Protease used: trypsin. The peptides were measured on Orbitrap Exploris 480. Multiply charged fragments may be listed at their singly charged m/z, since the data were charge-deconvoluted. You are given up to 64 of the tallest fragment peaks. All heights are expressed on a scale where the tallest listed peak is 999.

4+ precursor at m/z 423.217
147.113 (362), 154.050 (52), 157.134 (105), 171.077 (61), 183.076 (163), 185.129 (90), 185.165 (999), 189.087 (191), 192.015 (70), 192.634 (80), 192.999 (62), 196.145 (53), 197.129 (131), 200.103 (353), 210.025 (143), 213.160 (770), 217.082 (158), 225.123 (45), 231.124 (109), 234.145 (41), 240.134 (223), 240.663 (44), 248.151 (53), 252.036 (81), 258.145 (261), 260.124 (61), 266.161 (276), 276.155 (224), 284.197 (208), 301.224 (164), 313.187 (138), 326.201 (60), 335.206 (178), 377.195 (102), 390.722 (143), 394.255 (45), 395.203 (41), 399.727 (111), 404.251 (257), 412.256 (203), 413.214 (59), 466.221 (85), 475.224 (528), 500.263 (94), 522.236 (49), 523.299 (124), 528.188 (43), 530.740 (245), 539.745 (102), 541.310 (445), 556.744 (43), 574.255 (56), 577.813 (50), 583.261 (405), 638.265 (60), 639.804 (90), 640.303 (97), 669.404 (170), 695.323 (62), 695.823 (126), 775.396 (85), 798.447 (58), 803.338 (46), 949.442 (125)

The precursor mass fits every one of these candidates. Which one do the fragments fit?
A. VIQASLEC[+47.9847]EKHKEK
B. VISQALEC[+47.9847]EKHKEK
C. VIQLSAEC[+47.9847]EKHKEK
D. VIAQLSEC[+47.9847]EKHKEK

VIAQLSEC[+47.9847]EKHKEK, labeled D. For the b and y ions, the match counts are 14 for A, 13 for B, 12 for C and 16 for D.

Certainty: 90%
Peak labels:
y1	147.113
int IA-28	157.134
int IA	185.129
a2	185.165
int SE-28	189.087
int AQ	200.103
b2	213.160
int SE	217.082
y2-18	258.145
int KH	266.161
y2	276.155
b3	284.197
int IAQ	313.187
y5-18^2+	326.201
y5^2+	335.206
int EKH-18	377.195
y6-18^2+	390.722
int KHK	394.255
int EKH	395.203
y6^2+	399.727
y3	404.251
b4	412.256
y7-18^2+	466.221
y7^2+	475.224
y4-18	523.299
y8-18^2+	530.740
y8^2+	539.745
y4	541.310
y9-18^2+	574.255
y9^2+	583.261
y10^2+	639.804
y10^2+ 13C	640.303
y5	669.404
y11-17^2+	695.323
y6	798.447
y7	949.442